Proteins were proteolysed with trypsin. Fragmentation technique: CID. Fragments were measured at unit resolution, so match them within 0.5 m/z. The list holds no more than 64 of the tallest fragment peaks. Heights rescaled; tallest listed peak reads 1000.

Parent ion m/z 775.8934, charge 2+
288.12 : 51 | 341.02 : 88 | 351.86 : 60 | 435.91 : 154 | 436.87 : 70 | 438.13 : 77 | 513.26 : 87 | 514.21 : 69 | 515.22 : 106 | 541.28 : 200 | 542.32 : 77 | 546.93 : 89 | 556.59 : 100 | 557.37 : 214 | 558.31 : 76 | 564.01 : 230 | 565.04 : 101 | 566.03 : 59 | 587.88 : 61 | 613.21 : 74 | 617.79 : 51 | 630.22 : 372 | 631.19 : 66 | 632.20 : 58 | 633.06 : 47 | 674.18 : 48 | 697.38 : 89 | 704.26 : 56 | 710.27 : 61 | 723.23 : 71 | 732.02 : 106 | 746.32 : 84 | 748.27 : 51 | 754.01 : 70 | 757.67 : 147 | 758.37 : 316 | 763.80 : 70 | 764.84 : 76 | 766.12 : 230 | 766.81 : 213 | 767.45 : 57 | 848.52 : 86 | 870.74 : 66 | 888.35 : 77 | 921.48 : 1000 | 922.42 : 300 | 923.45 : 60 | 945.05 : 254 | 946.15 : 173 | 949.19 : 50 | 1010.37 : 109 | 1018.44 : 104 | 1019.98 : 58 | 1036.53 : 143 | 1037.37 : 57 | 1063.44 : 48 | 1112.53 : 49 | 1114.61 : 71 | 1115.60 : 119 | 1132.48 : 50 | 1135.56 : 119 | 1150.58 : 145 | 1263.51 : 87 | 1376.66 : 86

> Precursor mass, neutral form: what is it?
Taking the proton mass 1.00728 off the m/z and then multiplying by 2 gives 1549.772 Da.

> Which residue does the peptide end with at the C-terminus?
R, arginine.

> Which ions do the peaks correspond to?
b5 (515.22), y5 (541.28), y5 isotope (542.32), b6-NH3 (613.21), b6 (630.22), b6 isotope (631.19), precursor-H2O^2 (766.81), y9 (921.48), y9 isotope (922.42), b10 (1010.37), y10-H2O (1018.44), y10 (1036.53), y10 isotope (1037.37), y11-H2O (1132.48), y11 (1150.58), b13 (1263.51), b14 (1376.66)

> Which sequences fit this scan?
SAELNDPPGEGPVLR
Assignment confidence: 99%

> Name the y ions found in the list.
y5, y9, y10 and y11.

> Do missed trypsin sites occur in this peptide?
The peptide contains none.

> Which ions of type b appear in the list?
b5, b6, b10, b13 and b14.